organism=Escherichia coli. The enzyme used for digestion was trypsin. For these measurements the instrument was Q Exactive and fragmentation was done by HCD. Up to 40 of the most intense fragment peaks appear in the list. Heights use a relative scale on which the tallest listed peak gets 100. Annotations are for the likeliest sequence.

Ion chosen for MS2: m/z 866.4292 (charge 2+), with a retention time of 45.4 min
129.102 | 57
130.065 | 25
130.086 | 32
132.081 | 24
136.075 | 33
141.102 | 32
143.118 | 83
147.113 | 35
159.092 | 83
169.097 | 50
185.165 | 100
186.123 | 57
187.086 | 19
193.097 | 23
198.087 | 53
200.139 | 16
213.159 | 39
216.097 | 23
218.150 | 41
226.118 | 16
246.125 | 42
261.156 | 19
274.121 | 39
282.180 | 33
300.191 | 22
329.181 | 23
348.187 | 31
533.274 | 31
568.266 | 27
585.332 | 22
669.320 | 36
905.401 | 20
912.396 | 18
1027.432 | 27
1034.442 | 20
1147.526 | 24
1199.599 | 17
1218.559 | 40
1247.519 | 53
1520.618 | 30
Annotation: 129.102 -> y1-H2O, 130.086 -> y1-NH3, 147.113 -> y1, 159.092 -> imm(W), 198.087 -> b3-H2O, 200.139 -> y2-H2O, 216.097 -> b3, 218.150 -> y2, 329.181 -> b4, 533.274 -> y4, 585.332 -> b6, 905.401 -> y8, 1034.442 -> y9, 1147.526 -> y10, 1199.599 -> b12, 1218.559 -> y11
Rank 1: GSALK(cam)ALEGDAEWEAK
How sure: leaning, 75%
Measured neutral mass: 1730.844 Da